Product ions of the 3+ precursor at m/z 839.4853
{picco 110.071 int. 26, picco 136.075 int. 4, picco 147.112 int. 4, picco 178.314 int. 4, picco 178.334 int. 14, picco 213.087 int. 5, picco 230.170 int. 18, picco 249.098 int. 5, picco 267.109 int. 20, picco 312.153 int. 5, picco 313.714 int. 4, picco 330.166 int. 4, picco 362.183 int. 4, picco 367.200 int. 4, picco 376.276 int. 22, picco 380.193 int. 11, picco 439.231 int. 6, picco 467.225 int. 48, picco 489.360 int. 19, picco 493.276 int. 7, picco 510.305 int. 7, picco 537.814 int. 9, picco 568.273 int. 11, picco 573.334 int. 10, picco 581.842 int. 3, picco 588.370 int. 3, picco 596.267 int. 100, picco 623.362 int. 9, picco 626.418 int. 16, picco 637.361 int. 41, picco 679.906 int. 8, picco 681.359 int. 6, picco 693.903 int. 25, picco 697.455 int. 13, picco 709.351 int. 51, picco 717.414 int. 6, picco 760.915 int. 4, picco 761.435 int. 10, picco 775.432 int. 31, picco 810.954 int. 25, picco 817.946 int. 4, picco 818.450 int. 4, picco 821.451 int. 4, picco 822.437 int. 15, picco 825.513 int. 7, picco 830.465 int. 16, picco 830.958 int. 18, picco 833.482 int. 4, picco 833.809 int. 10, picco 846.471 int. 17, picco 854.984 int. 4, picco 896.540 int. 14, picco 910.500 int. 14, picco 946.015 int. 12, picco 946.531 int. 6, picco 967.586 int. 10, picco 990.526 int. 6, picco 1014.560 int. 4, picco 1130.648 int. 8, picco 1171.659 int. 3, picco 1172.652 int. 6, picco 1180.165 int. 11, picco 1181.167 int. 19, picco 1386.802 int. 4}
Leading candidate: (+229.16)-QETK(+229.16)EAQLYAAQAHLK(+229.16)
Conf.: almost certain, 99%
Elemental formula: C104[13C]12H189N26[15N]3O32
Precursor error: -1.0 ppm
Bonds covered: 11 of 15
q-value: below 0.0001
Protein match: Nuclear autoantigenic sperm protein (NASP, P49321)
Protein's organism: Homo sapiens
Marked peaks: 110.071 = imm. H; 136.075 = imm. Y; 230.170 = intact tag; 313.714 = y3^2+; 376.276 = y1; 489.360 = y2; 537.814 = b5^2+; 573.334 = b6^2+; 626.418 = y3; 637.361 = b7^2+; 693.903 = b8^2+; 697.455 = y4; 775.432 = b9^2+; 810.954 = b10^2+; 825.513 = y5; 833.482 = precursor-18^3+; 833.809 = precursor-17^3+; 846.471 = b11^2+; 910.500 = b12^2+; 946.015 = b13^2+; 967.586 = y7; 1130.648 = y8; 1386.802 = b8

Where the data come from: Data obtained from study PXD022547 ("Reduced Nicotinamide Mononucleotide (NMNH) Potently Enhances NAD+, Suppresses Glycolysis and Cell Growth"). Source organism: Homo sapiens. Sample details: material: cultured cells. The protease used was trypsin. Instrument used: Orbitrap Fusion Lumos. Fragmentation used: HCD.